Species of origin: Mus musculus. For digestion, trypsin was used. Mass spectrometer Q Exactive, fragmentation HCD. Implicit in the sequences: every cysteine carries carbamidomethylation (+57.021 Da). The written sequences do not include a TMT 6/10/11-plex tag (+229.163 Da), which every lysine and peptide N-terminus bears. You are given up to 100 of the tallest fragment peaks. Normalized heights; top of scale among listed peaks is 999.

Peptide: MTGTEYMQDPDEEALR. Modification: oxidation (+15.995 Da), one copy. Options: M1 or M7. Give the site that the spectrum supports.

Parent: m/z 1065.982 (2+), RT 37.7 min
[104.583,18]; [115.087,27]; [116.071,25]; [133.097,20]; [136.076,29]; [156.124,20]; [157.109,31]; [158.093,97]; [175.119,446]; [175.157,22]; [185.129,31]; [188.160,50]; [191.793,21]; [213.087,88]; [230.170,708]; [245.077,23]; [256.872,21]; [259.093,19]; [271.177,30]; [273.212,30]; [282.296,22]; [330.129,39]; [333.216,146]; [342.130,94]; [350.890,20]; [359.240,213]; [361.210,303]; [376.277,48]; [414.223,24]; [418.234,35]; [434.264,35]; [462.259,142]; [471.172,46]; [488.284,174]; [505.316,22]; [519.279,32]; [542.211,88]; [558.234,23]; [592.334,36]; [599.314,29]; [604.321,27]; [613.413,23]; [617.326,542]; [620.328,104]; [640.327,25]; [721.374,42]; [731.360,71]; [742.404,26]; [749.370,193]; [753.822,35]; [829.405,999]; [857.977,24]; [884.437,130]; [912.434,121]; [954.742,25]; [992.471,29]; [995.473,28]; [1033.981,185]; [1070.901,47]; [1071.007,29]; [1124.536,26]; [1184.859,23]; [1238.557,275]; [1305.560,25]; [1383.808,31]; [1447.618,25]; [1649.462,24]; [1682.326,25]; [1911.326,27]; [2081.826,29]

A fit to b1 at 361.210, b2 at 462.259 and b5 at 749.370 is obtained with M7 and not with M1. MTGTEYM[+15.9949]QDPDEEALR, modified at M7.

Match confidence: secure, 99%
What each peak is:
- y1 +R, 175.119
- y3 +AL, 359.240
- y4 +E, 488.284
- y5 +E, 617.326
- y7 +PD, 829.405
- b1 +M, 361.210
- b2 +T, 462.259
- b3 +G, 519.279
- b4 +T, 620.328
- b5 +E, 749.370
- b6 +Y, 912.434
- y1-H2O, 157.109
- y1-NH3, 158.093
- y2-NH3, 271.177
- y5-H2O, 599.314
- b5-H2O, 731.360
- b7-CH4SO, 995.473
- b9-CH4SO, 1238.557
- a1, 333.216
- a2, 434.264
- a4, 592.334
- a5, 721.374
- a6, 884.437
- precursor-CH4SO²⁺, 1033.981
- internal-AL, 185.129
- internal-DP, 213.087
- internal-DE, 245.077
- internal-EE, 259.093
- internal-EEA, 330.129
- internal-PDE, 342.130
- internal-PDEE, 471.172
- internal-PDEEA, 542.211
- imm. Y, 136.076
- cleaved tag, 230.170